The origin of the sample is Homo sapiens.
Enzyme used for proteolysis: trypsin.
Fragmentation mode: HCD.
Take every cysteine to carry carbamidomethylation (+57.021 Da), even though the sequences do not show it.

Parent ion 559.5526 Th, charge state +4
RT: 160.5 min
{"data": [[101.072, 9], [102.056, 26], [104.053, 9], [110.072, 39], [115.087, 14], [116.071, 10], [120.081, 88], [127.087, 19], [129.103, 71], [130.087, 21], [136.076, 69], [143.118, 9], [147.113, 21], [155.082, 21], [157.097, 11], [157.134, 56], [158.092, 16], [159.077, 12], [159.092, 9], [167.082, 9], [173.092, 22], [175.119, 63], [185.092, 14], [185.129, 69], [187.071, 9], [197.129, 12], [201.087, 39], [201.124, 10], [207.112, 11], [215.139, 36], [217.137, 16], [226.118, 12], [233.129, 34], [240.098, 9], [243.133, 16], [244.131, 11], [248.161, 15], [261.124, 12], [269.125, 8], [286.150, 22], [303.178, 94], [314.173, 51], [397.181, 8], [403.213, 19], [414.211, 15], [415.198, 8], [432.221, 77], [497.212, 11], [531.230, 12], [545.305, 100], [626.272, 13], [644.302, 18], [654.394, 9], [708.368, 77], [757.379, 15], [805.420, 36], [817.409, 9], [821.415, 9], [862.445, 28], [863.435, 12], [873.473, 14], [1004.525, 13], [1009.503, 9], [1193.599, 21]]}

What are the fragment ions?
175.119 → y1+
303.178 → y2+
432.221 → y3+
545.305 → y4+
708.368 → y5+
805.420 → y6+
403.213 → y6++
862.445 → y7+
1009.503 → y8+
1193.599 → y10+
185.129 → b2+
314.173 → b3+
158.092 → y1-NH3+
286.150 → y2-NH3+
414.211 → y3-H2O+
415.198 → y3-NH3+
157.134 → a2+
127.087 → internal GP-CO
155.082 → internal GP
157.097 → internal PS-CO
167.082 → internal PS-H2O
173.092 → internal AE-CO
185.092 → internal PS
201.087 → internal AE
215.139 → internal EL-CO
233.129 → internal PY-CO
243.133 → internal EL
244.131 → internal DK
261.124 → internal PY
101.072 → imm. Q
102.056 → imm. E
104.053 → imm. M
120.081 → imm. F
136.076 → imm. Y

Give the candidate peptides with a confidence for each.
IAELMDKKLPSFGPYLEQR (99%)

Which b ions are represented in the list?
b2 and b3.